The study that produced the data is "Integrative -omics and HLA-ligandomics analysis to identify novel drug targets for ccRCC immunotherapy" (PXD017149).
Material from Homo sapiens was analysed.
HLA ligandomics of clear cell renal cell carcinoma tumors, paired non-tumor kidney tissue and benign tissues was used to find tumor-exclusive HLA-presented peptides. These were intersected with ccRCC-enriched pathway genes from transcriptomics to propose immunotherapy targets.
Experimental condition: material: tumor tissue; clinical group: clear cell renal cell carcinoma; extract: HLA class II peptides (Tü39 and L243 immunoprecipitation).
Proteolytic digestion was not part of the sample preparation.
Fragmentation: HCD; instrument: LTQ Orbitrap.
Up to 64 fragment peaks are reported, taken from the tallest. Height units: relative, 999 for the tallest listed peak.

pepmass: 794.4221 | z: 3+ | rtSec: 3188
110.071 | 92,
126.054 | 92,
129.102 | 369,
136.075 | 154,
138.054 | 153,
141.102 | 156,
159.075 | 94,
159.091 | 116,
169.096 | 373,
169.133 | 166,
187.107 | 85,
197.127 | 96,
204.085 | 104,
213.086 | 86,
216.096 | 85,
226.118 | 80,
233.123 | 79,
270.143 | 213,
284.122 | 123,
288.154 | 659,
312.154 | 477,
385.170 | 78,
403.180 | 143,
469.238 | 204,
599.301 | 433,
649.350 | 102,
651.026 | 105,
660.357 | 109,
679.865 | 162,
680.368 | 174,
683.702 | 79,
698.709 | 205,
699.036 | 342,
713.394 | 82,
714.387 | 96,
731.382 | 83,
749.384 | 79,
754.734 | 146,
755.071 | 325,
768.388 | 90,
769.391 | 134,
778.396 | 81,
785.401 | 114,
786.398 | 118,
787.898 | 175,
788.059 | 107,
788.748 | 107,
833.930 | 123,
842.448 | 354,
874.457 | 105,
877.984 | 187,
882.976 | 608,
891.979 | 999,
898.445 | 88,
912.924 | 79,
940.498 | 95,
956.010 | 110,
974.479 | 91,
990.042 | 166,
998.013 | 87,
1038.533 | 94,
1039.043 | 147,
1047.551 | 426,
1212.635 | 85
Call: GTGQKQIWRIEGSNKVPVDPAT
Probability correct: 90%
Formula: C104H169N31O33
Calculated monoisotopic mass: 2380.2499 Da
Protein match: Gelsolin (GSN, P06396)
Position in protein: 443-464
Protein's organism: Homo sapiens
Measured neutral mass: 2380.244 Da
Assignments: int PA-28 at 141.102 | b2 at 159.075 | imm W at 159.091 | int PA at 169.096 | int VP-28 at 169.133 | int VP at 197.127 | int DP at 213.086 | b3 at 216.096 | y3-18 at 270.143 | int DPA at 284.122 | y3 at 288.154 | int PVD at 312.154 | y4-18 at 385.170 | y4 at 403.180 | y6 at 599.301 | b11^2 at 649.350 | b7 at 713.394 | b14-18^2 at 769.391 | b14^2 at 778.396 | precursor-17^3 at 788.748 | b15-17^2 at 833.930 | b15^2 at 842.448 | b16-18^2 at 882.976 | b16^2 at 891.979 | y9 at 940.498 | b18^2 at 990.042 | b9-17 at 1038.533 | b19-17^2 at 1039.043 | b19^2 at 1047.551